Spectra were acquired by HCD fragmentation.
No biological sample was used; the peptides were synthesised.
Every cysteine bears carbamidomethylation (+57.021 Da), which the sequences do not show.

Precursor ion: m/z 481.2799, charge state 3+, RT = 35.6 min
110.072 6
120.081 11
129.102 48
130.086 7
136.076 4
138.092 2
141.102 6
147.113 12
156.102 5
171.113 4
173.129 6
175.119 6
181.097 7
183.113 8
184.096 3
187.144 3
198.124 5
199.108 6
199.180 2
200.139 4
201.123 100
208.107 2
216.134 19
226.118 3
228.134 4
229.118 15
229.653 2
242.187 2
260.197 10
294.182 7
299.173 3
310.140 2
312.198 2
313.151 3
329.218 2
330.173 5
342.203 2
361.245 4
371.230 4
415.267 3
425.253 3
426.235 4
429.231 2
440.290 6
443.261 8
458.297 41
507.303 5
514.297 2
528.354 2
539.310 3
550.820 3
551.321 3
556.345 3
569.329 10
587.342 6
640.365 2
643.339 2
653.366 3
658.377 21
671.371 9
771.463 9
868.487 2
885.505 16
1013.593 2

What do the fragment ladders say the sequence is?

Precursor m/z 481.2799, charge 3+, neutral mass 1440.818 Da.

y ions: C-terminus first, starting mass water plus a proton (19.018):
y1 147.113: +128.095 = K
y2 260.197: +113.084 = L/I
y3 361.245: +101.048 = T
y4 458.297: +97.052 = P
y5 587.342: +129.045 = E
y6 658.377: +71.035 = A
y7 771.463: +113.086 = L/I
y8 885.505: +114.042 = N
y9 1013.593: +128.088 = K
Gap between the last y ion and the whole peptide (MH+): 428.23 = a gap that this step does not resolve

The b series goes from the N-terminus, and its starting value is a proton (1.007):
b2 229.118: +228.111 = a gap that may be D + L/I, or E + V, or M + P (this step gives no order)
b3 342.203: +113.085 = L/I
b4 429.231: +87.028 = S
b6 671.371: +242.140 = a gap that may be E + L/I, or K + N (this step gives no order)

Sequence with mass gaps: <228.111>LSKNLAEPTLK. L stands for leucine or isoleucine, which have the same mass.

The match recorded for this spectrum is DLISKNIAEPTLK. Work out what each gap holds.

The gap of 228.111 is DL, calculated 228.111.
Calculated mass 1440.819 Da; observed 1440.818 Da.

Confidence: confident
Ions assigned: 129.102 y1-H2O, 130.086 y1-NH3, 147.113 y1, 171.113 internal PT-CO, 181.097 internal PT-H2O, 198.124 internal SK-H2O, 199.108 internal PT, 200.139 internal NI-CO, 201.123 a2, 216.134 internal SK, 228.134 internal NI, 229.118 b2, 229.653 y4^2, 242.187 y2-H2O, 260.197 y2, 299.173 internal NIA, 329.218 internal ISK, 342.203 b3, 361.245 y3, 429.231 b4, 440.290 y4-H2O, 443.261 y8^2, 458.297 y4, 507.303 y9^2, 550.820 y10^2, 551.321 y10^2 13C, 569.329 y5-H2O, 587.342 y5, 640.365 y6-H2O, 653.366 b6-H2O, 658.377 y6, 671.371 b6, 771.463 y7, 868.487 y8-NH3, 885.505 y8, 1013.593 y9